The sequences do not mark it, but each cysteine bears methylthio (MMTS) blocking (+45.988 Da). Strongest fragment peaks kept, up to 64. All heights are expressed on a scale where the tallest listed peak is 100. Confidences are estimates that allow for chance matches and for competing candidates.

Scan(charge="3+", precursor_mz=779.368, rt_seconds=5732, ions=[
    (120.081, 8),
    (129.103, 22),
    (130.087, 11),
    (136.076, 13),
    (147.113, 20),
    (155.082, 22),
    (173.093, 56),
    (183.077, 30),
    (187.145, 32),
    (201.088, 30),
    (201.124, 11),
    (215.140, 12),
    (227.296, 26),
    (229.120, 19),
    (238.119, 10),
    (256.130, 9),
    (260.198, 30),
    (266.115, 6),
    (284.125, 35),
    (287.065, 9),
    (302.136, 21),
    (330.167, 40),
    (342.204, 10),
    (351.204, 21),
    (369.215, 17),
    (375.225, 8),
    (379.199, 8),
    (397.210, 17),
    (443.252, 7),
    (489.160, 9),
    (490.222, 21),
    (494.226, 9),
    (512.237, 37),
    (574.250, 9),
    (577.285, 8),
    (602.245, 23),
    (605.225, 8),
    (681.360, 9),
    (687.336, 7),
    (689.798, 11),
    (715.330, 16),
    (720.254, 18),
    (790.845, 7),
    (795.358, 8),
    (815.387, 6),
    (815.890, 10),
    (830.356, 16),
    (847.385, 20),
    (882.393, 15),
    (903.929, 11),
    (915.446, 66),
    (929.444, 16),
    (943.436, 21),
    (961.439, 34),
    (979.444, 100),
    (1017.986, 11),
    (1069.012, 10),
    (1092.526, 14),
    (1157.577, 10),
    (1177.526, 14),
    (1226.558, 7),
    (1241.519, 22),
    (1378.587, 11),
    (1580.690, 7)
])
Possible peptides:
  EATLDILTTHCIPSAM[Oxidation]SDDLK (prob. 0.99)
Mods: oxidation on M16; Elemental formula: C97H162N24O36S3; Calculated monoisotopic mass: 2335.0746 Da; Intensity explained: 79%; Measured neutral mass: 2335.082 Da; Residues the ladder does not order: E1-A2, A15-M16, S17-D18
Assigned peaks:
979.44  y_9+
915.45  y_9-CH4SO+
173.09  a_2+
330.17  internal TLD
512.24  b_5-H2O+
284.13  b_3-H2O+
961.44  y_17++
187.15  internal TL-CO
201.09  b_2+
260.20  y_2+
183.08  b_2-H2O+
1241.52  y_11+
129.10  y_1-H2O+
302.14  b_3+
490.22  y_9++
847.39  y_15++
147.11  y_1+
229.12  internal LD
369.22  internal IPSA
397.21  b_4-H2O+
929.44  y_17-CH4SO++
882.39  y_8+
1177.53  y_11-CH4SO+
1092.53  y_10+
215.14  internal TL
201.12  internal LD-CO
1017.99  y_18++
689.80  y_12++
130.09  y_1-NH3+
903.93  y_16++
1378.59  y_12+
342.20  internal LDI
238.12  internal PSA-H2O
815.89  y_15-CH4SO++ iso1
287.07  internal HC
256.13  internal PSA
489.16  internal TTHC
577.29  y_5+
375.23  y_3+
605.23  internal PSAM[Oxidation]SD
795.36  y_7+
1226.56  b_11-H2O+
790.85  y_14++
443.25  internal TLDI
1580.69  y_14+
815.39  y_15-CH4SO++

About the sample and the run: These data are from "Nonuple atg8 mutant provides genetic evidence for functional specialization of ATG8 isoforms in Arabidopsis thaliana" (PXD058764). Organism: Arabidopsis thaliana. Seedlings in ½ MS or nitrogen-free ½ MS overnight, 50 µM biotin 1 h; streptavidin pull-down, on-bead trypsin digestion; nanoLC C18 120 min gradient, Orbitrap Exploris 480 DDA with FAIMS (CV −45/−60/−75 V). Sample details: strain: Col-0; material: seedlings, 7-day-old; extract: streptavidin pull-down of biotinylated proteins, on-bead trypsin digest. The digesting enzyme was trypsin. Peptides were fragmented with HCD and the spectra were recorded on Orbitrap Exploris 480.